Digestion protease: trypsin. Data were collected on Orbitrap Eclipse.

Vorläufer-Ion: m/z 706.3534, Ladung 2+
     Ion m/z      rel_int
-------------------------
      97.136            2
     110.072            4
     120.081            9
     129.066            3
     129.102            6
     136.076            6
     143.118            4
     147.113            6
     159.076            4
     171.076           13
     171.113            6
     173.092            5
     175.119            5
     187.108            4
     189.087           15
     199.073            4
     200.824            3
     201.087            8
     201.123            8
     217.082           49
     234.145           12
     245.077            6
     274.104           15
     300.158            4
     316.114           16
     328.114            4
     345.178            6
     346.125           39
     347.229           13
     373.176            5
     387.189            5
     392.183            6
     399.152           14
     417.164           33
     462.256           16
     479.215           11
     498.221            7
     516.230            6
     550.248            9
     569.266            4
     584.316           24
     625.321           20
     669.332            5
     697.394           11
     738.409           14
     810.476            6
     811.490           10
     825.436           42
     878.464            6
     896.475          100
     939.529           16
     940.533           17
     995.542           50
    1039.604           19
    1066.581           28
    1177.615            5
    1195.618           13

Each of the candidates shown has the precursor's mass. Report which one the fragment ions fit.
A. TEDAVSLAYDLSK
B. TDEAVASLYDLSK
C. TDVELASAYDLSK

TDEAVASLYDLSK, choice B.

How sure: very strong
Peak annotations: y1-18 at 129.102; Y immonium at 136.076; int AV-28 at 143.118; y1 at 147.113; int AS at 159.076; int AV at 171.113; int EA-28 at 173.092; a2 at 189.087; b2-18 at 199.073; int EA at 201.087; int SL at 201.123; b2 at 217.082; y2 at 234.145; int DE at 245.077; int EAV at 300.158; int DEA at 316.114; b3-18 at 328.114; b3 at 346.125; y3 at 347.229; int LYD at 392.183; b4-18 at 399.152; b4 at 417.164; y4 at 462.256; int SLYD at 479.215; b5-18 at 498.221; b5 at 516.230; y5 at 625.321; y6 at 738.409; y7 at 825.436; y8-18 at 878.464; y8 at 896.475; y9 at 995.542; y10 at 1066.581; y11-18 at 1177.615; y11 at 1195.618